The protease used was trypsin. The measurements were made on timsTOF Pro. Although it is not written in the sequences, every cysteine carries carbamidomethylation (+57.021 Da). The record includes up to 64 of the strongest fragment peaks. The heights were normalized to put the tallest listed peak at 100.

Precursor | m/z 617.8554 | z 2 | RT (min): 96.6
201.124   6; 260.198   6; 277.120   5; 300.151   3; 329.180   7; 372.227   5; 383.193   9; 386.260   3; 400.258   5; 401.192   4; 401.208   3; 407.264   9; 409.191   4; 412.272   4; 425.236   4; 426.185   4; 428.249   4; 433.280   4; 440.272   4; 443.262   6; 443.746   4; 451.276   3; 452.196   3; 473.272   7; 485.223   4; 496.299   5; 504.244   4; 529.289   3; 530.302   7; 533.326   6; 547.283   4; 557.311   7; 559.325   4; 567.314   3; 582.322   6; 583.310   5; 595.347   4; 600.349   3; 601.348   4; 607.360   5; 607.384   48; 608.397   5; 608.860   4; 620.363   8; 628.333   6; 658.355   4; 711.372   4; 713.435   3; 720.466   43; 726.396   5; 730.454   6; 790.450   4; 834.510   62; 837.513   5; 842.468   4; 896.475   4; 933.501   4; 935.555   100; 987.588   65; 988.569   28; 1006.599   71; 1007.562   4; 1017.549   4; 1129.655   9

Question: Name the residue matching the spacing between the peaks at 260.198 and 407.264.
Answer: The observed gap, 147.066, agrees with the residue mass of phenylalanine (F), 147.068.

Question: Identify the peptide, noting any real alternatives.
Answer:
1. DLATNLLSFLK (confidence 99%)

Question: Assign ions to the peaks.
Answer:
201.124 → a2
260.198 → y2
300.151 → b3
329.180 → internal-TNL
383.193 → b4-H2O
401.208 → b4
407.264 → y3
428.249 → internal-NLLS
607.384 → y5
608.860 → prec-H2O++
628.333 → b6
720.466 → y6
834.510 → y7
935.555 → y8
988.569 → y9-H2O
1006.599 → y9

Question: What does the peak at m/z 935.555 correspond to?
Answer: The signal at m/z 935.555 corresponds to y8, namely the last 8 residues (TNLLSFLK), charge 1+.

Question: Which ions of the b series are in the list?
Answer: b3, b4 and b6.